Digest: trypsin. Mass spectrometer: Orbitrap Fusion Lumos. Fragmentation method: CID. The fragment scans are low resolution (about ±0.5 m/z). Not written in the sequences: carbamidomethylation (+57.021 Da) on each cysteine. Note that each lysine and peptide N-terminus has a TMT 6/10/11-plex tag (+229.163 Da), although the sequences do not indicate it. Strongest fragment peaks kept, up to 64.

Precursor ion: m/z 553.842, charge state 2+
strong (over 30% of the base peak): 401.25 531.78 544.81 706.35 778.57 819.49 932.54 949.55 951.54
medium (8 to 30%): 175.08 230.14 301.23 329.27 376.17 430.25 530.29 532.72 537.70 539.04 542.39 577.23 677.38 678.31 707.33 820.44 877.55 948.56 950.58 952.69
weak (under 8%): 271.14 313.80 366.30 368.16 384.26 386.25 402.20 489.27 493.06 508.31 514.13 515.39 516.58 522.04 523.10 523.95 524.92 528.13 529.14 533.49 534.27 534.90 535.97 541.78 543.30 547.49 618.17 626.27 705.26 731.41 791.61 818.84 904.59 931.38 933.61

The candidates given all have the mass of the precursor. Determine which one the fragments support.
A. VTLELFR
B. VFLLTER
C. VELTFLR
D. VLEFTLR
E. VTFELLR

Choice E, VTFELLR.

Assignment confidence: very strong, 99%
Labelled peaks:
y1	175.08
y2-NH3	271.14
a1	301.23
b1	329.27
y3-NH3	384.26
y3	401.25
b2	430.25
y4	530.29
prec-H2O++	544.81
b3	577.23
y5	677.38
b4	706.35
b4 iso1	707.33
y6	778.57
b5	819.49
b5 iso1	820.44
b6	932.54
b6 iso1	933.61